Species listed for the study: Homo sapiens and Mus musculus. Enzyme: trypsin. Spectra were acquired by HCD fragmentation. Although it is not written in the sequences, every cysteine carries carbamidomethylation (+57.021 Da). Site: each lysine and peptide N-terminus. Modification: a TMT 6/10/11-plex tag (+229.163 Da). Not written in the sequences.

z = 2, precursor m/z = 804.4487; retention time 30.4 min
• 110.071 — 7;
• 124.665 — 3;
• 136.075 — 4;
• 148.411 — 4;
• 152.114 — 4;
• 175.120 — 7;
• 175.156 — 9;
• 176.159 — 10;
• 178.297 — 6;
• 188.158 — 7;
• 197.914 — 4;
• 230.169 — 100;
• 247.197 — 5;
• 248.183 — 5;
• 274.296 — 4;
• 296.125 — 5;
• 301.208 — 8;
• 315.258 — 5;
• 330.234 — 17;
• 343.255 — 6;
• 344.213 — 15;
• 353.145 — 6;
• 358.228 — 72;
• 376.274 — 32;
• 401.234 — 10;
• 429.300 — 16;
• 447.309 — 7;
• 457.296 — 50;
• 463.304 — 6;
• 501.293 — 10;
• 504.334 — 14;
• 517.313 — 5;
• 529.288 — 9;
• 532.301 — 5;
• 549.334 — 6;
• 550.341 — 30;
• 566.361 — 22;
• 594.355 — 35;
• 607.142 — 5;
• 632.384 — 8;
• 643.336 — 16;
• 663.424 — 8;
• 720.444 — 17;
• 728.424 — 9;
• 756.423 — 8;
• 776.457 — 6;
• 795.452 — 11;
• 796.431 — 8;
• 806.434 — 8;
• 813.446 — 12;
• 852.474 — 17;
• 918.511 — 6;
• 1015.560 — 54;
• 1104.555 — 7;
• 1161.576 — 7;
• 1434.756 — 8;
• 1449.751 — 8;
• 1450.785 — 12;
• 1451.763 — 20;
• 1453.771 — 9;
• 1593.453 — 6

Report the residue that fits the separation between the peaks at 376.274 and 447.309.
Gap: 71.035 | Match: alanine (A) | Residue mass: 71.037

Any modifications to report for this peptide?
No modification to report.

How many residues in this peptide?
Residue count: 11.

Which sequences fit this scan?
NGQNLGYQGAK
Estimated confidence: 99%
Other candidates: none in contention

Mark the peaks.
y1 at 376.274 | y2 at 447.309 | y3 at 504.334 | y4 at 632.384 | y5 at 795.452 | y6 at 852.474 | b1 at 344.213 | b2 at 401.234 | b3 at 529.288 | b4 at 643.336 | b5 at 756.423 | b6 at 813.446 | b8 at 1104.555 | b9 at 1161.576 | y2-H2O at 429.300 | a3 at 501.293 | a5 at 728.424 | immonium Y at 136.075 | intact tag at 230.169

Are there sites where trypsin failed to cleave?
There are none.

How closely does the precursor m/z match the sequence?
The expected m/z is 804.4489, making the error -0.3 ppm.

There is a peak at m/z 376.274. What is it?
m/z: 376.274 | Ion: y1 | Description: the last residue (K), charge 1+